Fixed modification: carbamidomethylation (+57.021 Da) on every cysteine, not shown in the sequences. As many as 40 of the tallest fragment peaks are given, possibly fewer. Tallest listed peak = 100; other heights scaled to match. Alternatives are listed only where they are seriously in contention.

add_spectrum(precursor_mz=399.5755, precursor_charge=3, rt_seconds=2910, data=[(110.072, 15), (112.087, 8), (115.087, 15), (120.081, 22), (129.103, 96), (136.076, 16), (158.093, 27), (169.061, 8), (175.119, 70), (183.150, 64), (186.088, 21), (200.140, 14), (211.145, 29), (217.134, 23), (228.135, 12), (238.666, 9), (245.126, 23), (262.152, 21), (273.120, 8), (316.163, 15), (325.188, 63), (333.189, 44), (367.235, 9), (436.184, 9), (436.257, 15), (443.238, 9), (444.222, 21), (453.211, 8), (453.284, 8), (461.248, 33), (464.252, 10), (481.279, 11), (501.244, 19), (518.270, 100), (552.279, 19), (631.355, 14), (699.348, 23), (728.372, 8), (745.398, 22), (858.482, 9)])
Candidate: IKPINIGQASR (prob. 0.98)
Theoretical neutral mass: 1195.7037 Da
Explained intensity: 67%
Protein: tRNA uridine 5-carboxymethylaminomethyl modification enzyme MnmG 2 (mnmG2, Q8RI88)
Measured neutral mass: 1195.705 Da
Residues the ladder does not order: I1-P3
Fragment matches: immonium R-NH3 = 112.09; y1-NH3 = 158.09; y1 = 175.12; int(PI-CO) = 183.15; int(GQ) = 186.09; int(IN-CO) = 200.14; int(PI) = 211.15; int(IN) = 228.14; y2-NH3 = 245.13; y2 = 262.15; y3-NH3 = 316.16; int(PIN) = 325.19; y3 = 333.19; y4-H2O = 443.24; y4-NH3 = 444.22; int(KPIN) = 453.28; y4 = 461.25; y5-NH3 = 501.24; y5 = 518.27; y6 = 631.36; y7-NH3 = 728.37; y7 = 745.40; y8 = 858.48

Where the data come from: The sample originates from Fusobacterium nucleatum subsp. nucleatum ATCC 23726. Experimental condition: strain: ATCC 23726; material: cells; genome: NZ_CP028109.1. Enzymatic digestion was performed using trypsin. Setup: Orbitrap Fusion, HCD.